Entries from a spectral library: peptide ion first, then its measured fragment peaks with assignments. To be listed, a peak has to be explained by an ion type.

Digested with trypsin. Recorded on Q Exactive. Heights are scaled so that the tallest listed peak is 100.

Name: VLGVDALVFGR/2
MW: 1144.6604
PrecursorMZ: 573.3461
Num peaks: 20
86.099 6 imm(L/I)
157.099 24 internal GV
175.124 25 y1
185.170 100 a2
213.166 51 b2
232.148 9 y2
270.189 23 b3
272.130 13 internal GVD
286.146 9 internal VDA
304.172 8 internal VFG
343.167 12 internal GVDA
362.191 13 y3-17
379.218 6 y3
478.282 18 y4
591.375 20 y5
662.404 64 y6
777.433 65 y7
876.499 6 y8
915.502 6 y9-18
933.521 65 y9
Probability correct: 0.99

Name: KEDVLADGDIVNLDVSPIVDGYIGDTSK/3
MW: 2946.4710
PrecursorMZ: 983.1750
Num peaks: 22
86.099 40 imm(L/I)
147.118 14 y1
241.124 14 b2-17
298.183 46 internal SPI
310.219 19 internal PIV
328.191 26 internal DVL
335.194 22 y3
336.123 31 internal DGY
397.251 43 internal VSPI
435.195 22 internal VDGY
450.228 22 y4
585.334 46 b5
620.332 46 y6
635.339 16 b12^2+
771.391 19 b7
783.406 15 y7
840.413 32 y8
943.445 48 b9
955.449 21 y9
1054.513 100 y10
1264.651 19 y12
1351.681 29 y13
Probability correct: 0.99

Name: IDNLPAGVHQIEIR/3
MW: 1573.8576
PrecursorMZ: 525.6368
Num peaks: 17
175.127 35 y1
201.129 81 a2
226.123 23 internal PAG
229.124 40 b2
257.164 24 y4-17^2+
288.209 35 y2
325.192 45 internal NLP
343.166 45 b3
398.233 38 y6^2+
417.256 17 y3
456.262 24 b4
607.326 20 b6-17
658.390 36 y5
663.351 19 b7-18
778.438 17 y6-17
795.454 99 y6
1119.644 100 y10
Probability correct: 0.99